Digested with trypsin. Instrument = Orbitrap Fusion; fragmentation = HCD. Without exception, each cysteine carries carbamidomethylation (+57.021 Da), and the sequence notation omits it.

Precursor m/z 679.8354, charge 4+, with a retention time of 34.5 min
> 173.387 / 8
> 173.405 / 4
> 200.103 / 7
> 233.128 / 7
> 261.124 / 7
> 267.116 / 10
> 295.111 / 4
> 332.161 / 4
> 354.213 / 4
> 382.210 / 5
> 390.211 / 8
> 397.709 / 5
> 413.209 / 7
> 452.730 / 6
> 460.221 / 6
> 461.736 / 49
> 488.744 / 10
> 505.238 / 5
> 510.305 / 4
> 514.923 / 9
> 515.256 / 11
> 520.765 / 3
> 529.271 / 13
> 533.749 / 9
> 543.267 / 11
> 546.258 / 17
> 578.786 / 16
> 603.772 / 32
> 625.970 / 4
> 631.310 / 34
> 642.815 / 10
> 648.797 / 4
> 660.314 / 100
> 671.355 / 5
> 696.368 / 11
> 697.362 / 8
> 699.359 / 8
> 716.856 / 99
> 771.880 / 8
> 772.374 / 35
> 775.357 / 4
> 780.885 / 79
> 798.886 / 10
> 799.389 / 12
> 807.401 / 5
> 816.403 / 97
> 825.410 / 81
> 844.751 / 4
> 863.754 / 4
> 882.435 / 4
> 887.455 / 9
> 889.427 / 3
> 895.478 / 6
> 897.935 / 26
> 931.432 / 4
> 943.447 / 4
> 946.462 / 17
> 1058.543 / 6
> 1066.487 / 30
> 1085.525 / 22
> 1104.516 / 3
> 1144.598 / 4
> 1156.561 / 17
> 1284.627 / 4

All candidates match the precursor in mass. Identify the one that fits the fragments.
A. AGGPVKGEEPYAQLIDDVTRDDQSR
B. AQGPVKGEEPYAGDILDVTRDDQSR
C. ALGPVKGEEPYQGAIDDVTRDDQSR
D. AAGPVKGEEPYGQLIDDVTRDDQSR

A, AGGPVKGEEPYAQLIDDVTRDDQSR.

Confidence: 0.99
Peaks accounted for: 390.211 [y3], 505.238 [y4], 488.744 [y8^2], 546.258 [y9^2], 603.772 [y10^2], 660.314 [y11^2], 716.856 [y12^2], 780.885 [y13^2], 816.403 [y14^2], 897.935 [y15^2], 946.462 [y16^2], 631.310 [y16^3], 882.435 [y24^3], 382.210 [b5], 510.305 [b6], 696.368 [b8], 825.410 [b9], 413.209 [b9^2], 461.736 [b10^2], 1085.525 [b11], 543.267 [b11^2], 1156.561 [b12], 578.786 [b12^2], 1284.627 [b13], 642.815 [b13^2], 699.359 [b14^2], 771.880 [y13-18^2], 772.374 [y13-17^2], 889.427 [y15-17^2], 807.401 [b9-18], 452.730 [b10-18^2], 354.213 [a5], 200.103 [AQ internal], 233.128 [PY-28 internal], 261.124 [PY internal], 332.161 [PYA internal], 460.221 [PYAQ internal]